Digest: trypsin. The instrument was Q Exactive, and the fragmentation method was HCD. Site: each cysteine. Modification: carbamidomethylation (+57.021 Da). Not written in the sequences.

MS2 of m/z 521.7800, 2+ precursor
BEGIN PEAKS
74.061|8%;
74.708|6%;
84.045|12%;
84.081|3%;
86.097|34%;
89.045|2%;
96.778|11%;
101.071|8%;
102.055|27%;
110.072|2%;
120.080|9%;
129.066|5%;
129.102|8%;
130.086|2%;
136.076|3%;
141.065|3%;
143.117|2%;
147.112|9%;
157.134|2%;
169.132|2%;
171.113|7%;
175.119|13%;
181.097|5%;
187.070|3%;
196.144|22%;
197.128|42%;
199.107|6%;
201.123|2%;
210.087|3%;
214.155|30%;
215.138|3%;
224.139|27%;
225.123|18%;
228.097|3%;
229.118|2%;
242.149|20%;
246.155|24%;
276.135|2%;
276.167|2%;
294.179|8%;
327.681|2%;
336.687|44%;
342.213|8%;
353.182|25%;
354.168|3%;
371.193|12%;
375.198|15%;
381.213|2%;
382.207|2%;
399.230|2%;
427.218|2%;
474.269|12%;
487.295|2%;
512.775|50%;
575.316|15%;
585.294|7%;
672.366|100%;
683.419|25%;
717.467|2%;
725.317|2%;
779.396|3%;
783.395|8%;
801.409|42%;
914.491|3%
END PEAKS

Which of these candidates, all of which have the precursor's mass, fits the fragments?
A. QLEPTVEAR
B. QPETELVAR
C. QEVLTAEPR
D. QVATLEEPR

QLEPTVEAR, labeled A.

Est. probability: 99%
Ions assigned:
175.119 y1 +R
246.155 y2 +A
375.198 y3 +E
474.269 y4 +V
575.316 y5 +T
672.366 y6 +P
336.687 y6++
801.409 y7 +E
914.491 y8 +L
242.149 b2 +QL
371.193 b3 +E
327.681 y6-H2O++
783.395 y7-H2O
224.139 b2-H2O
225.123 b2-NH3
353.182 b3-H2O
354.168 b3-NH3
779.396 b7-H2O
101.071 a1
214.155 a2
512.775 prec-H2O++
171.113 int(PT-CO)
181.097 int(PT-H2O)
199.107 int(PT)
201.123 int(TV)
229.118 int(VE)
427.218 int(EPTV)
74.061 immonium T
84.045 immonium E-H2O
86.097 immonium L/I
102.055 immonium E